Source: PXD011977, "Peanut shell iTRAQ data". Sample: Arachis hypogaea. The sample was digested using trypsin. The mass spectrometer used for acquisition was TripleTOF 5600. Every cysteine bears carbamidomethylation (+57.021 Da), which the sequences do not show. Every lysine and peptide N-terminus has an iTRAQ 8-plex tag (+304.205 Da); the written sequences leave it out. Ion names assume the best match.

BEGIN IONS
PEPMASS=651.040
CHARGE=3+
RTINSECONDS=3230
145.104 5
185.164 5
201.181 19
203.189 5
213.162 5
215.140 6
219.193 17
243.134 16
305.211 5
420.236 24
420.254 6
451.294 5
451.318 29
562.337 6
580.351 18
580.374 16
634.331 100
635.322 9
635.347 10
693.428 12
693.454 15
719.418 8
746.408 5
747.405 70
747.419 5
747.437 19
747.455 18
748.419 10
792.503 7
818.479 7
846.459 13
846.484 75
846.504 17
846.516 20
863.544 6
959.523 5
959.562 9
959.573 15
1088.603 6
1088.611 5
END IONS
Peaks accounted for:
LV-CO internal	185.164
LV internal	213.162
IE-CO internal	215.140
IE internal	243.134
whole tag	305.211
b(1)	420.236
y(1)	451.318
y(2)-H2O	562.337
y(2)	580.351
b(3)	634.331
y(3)	693.454
a(4)	719.418
b(4)	747.419
y(4)	792.503
a(5)	818.479
b(5)	846.484
y(5)-NH3	846.516
y(5)	863.544
b(6)	959.573
b(7)	1088.611
Proposed sequence: DVDLVIEAVIEK (very high)
Modifications: only the fixed ones
Intensity explained: 58%
Bond coverage: 10 of 11
Source protein: Uncharacterized protein (Ahy_A04g020840, A0A445DIP1)
Location: 385-396
Protein's organism: Arachis hypogaea
Order taken from the database: V2-D3